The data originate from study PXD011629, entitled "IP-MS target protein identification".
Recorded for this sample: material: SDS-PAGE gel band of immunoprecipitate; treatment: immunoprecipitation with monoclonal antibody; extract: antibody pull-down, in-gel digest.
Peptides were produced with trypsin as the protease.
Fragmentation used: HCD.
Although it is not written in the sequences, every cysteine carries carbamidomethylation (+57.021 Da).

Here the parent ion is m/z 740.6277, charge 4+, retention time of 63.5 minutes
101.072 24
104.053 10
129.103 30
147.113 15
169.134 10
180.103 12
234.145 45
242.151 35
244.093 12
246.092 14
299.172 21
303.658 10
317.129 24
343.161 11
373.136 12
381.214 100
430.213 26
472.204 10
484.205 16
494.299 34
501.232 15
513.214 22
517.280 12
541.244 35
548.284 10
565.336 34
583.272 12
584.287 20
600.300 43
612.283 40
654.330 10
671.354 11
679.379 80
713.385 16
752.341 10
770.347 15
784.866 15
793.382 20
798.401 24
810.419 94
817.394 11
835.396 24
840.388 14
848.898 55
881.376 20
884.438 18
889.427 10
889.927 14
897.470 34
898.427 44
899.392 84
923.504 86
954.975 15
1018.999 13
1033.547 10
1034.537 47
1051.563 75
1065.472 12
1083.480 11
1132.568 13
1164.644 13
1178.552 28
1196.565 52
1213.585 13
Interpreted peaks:
147.113: y1+ +K
234.145: y2+ +S
381.214: y3+ +F
494.299: y4+ +I
565.336: y5+ +A
679.379: y6+ +N
810.419: y7+ +M
923.504: y8+ +L
1051.563: y9+ +Q
1164.644: y10+ +I
513.214: b4+
612.283: b5+ +V
770.347: b7+ +GT
899.392: b8+ +E
1083.480: b10+ +PS
1196.565: b11+ +I
784.866: b14++ +KED
848.898: b15++ +Q
898.427: b16++ +V
954.975: b17++ +I
1018.999: b18++ +Q
129.103: y1-H2O+
1033.547: y9-H2O+
1034.537: y9-NH3+
517.280: y9-H2O++
548.284: b5-CH4SO+
752.341: b7-H2O+
835.396: b8-CH4SO+
881.376: b8-H2O+
1065.472: b10-H2O+
1132.568: b11-CH4SO+
1178.552: b11-H2O+
840.388: b15-NH3++
889.427: b16-H2O++
889.927: b16-NH3++
584.287: a5+
242.151: internal-IQ
244.093: internal-DQ
246.092: internal-MN
299.172: internal-NAI
317.129: internal-MNA
343.161: internal-DQV
373.136: internal-EDQ
430.213: internal-LMNA
472.204: internal-EDQV
501.232: internal-KEDQ
101.072: imm Q
104.053: imm M
Putative IDs:
#1 LM(ox)DHVGTEPSIKEDQVIQLMNAIFSK (99%)
Intensity explained: 83%; Precursor neutral mass: 2958.482 Da; Order taken from the database: L1-H4, G6-T7, P9-S10, K12-D14